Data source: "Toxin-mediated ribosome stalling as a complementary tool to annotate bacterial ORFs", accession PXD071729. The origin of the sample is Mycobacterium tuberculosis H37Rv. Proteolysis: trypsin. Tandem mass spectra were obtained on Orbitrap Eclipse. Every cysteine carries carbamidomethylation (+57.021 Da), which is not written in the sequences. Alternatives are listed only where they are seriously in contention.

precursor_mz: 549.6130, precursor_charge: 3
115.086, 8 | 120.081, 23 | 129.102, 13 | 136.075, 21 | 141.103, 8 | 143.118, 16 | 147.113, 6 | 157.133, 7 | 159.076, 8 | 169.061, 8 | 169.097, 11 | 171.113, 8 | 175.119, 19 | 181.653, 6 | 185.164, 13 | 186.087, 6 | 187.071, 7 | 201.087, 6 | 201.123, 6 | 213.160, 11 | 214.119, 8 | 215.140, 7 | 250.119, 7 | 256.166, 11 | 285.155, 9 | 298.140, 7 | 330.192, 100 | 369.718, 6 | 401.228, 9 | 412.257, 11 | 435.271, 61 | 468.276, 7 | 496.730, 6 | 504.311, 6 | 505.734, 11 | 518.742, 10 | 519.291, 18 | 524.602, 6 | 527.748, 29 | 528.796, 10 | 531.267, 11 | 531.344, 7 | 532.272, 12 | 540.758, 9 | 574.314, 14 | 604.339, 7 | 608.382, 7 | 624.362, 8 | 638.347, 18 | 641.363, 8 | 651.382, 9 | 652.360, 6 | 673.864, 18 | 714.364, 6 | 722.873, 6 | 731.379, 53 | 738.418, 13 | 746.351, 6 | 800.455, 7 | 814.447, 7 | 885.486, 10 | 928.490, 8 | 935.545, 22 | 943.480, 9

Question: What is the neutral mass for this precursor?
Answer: The value is 1645.817 Da, the product of (m/z − 1.00728) and 3.

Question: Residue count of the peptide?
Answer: Peptide length = 15 residues.

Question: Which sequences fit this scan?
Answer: GQDAQFRLPDTGVSR
Match probability: 0.99

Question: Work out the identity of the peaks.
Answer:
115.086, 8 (unknown) | 120.081, 23 (imm F) | 129.102, 13 (unknown) | 136.075, 21 (unknown) | 141.103, 8 (unknown) | 143.118, 16 (unknown) | 147.113, 6 (unknown) | 157.133, 7 (unknown) | 159.076, 8 (unknown) | 169.061, 8 (b2-17) | 169.097, 11 (unknown) | 171.113, 8 (unknown) | 175.119, 19 (y1) | 181.653, 6 (unknown) | 185.164, 13 (unknown) | 186.087, 6 (b2) | 187.071, 7 (unknown) | 201.087, 6 (unknown) | 201.123, 6 (unknown) | 213.160, 11 (unknown) | 214.119, 8 (unknown) | 215.140, 7 (unknown) | 250.119, 7 (unknown) | 256.166, 11 (unknown) | 285.155, 9 (unknown) | 298.140, 7 (unknown) | 330.192, 100 (unknown) | 369.718, 6 (unknown) | 401.228, 9 (unknown) | 412.257, 11 (unknown) | 435.271, 61 (unknown) | 468.276, 7 (unknown) | 496.730, 6 (unknown) | 504.311, 6 (unknown) | 505.734, 11 (unknown) | 518.742, 10 (unknown) | 519.291, 18 (y5) | 524.602, 6 (unknown) | 527.748, 29 (unknown) | 528.796, 10 (unknown) | 531.267, 11 (unknown) | 531.344, 7 (unknown) | 532.272, 12 (unknown) | 540.758, 9 (unknown) | 574.314, 14 (y10^2) | 604.339, 7 (unknown) | 608.382, 7 (unknown) | 624.362, 8 (unknown) | 638.347, 18 (y11^2) | 641.363, 8 (unknown) | 651.382, 9 (unknown) | 652.360, 6 (unknown) | 673.864, 18 (y12^2) | 714.364, 6 (unknown) | 722.873, 6 (y13-17^2) | 731.379, 53 (y7) | 738.418, 13 (unknown) | 746.351, 6 (unknown) | 800.455, 7 (unknown) | 814.447, 7 (unknown) | 885.486, 10 (unknown) | 928.490, 8 (unknown) | 935.545, 22 (unknown) | 943.480, 9 (unknown)